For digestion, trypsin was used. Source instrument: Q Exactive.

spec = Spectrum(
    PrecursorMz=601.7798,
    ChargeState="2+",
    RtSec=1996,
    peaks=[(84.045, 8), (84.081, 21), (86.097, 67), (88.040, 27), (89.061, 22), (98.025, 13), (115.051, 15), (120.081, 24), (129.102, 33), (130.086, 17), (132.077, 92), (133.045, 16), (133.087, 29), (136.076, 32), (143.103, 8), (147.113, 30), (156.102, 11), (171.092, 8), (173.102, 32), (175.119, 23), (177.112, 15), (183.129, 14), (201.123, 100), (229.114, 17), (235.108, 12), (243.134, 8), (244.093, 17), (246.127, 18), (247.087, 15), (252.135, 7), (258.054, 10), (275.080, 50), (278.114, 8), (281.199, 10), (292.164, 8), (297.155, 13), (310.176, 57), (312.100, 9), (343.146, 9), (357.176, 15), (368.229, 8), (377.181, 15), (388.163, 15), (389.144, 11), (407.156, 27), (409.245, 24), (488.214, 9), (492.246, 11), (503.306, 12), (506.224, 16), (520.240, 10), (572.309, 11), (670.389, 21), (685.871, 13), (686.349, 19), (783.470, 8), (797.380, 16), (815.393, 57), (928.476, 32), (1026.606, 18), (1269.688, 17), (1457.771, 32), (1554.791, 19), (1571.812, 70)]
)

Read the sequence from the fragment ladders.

From precursor m/z 601.7798 and charge 2+, the neutral mass comes to 1201.545 Da.

y-ion series, C-terminus onward, starting at 19.018 (water plus a proton):
y1 147.113: +128.095 = K
y2 310.176: +163.063 = Y
y3 409.245: +99.069 = V
y4 572.309: +163.064 = Y
y5 686.349: +114.040 = N
y6 815.393: +129.044 = E
y7 928.476: +113.083 = L/I
Gap between the last y ion and the whole peptide (MH+): 274.08 = maybe C(+57.02) + N; order not shown

Take a proton (1.007) as the start and read the b series from the N-terminus:
b2 275.080: +274.073 = maybe C(+57.02) + N; order not shown
b3 388.163: +113.083 = L/I

Combined: <gap 274.073>LENYVYK. These steps give only the mass of each gap. I and L are not distinguished.

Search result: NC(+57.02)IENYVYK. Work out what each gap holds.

274.073 = NC(+57.02) (calculated 274.074)
Peptide mass: 1201.544 Da (calculated).

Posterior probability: 99%
Peak identities:
84.045  imm. E-18
84.081  imm. K-17
86.097  imm. L/I
129.102  y1-18
130.086  y1-17
133.045  imm. C(cam)
136.076  imm. Y
147.113  y1
247.087  a2
258.054  b2-17
275.080  b2
292.164  y2-18
310.176  y2
357.176  int. IEN
377.181  int. NYV
388.163  b3
389.144  int. ENY-18
407.156  int. ENY
409.245  y3
506.224  int. ENYV
520.240  int. IENY
572.309  y4
686.349  y5
797.380  y6-18
815.393  y6
928.476  y7
Further peaks fit a co-eluting peptide: DINSTNESRLPSTPIR (3+), giving y1 175.119, y6 670.389, y7 783.470, y9 1026.606, y11 1269.688, y13 1457.771, y14 1571.812